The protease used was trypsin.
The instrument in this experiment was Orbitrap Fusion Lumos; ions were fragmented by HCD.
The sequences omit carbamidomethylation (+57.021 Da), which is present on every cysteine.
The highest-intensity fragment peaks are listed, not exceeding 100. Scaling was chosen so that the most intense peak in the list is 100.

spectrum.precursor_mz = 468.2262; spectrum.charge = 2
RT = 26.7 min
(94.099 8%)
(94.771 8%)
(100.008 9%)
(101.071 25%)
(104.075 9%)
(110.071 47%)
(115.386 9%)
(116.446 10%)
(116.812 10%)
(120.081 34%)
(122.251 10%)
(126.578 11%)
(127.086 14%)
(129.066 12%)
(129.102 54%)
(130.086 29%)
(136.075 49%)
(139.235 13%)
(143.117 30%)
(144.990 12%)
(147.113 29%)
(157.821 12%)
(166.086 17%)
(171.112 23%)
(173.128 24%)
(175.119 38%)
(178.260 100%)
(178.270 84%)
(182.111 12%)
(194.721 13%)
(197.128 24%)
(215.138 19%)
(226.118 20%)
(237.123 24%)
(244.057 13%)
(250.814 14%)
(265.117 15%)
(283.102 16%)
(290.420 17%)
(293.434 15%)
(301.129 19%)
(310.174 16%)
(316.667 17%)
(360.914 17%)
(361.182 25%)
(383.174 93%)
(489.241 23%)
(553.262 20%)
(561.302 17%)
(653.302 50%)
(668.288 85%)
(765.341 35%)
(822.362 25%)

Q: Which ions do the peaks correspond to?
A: 147.113 [y1+ +K]; 310.174 [y2+ +Y]; 553.262 [y4+ +DQ]; 668.288 [y5+ +D]; 765.341 [y6+ +P]; 383.174 [y6++]; 822.362 [y7+ +G]; 171.112 [b2+ +LG]; 129.102 [y1-H2O+]; 130.086 [y1-NH3+]; 143.117 [a2+]; 101.071 [Q immonium]; 136.075 [Y immonium]

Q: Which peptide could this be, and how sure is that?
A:
- LGPDDQYK - firm

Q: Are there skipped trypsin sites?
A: No.

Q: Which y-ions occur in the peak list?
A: y1, y2, y4, y5, y6 and y7.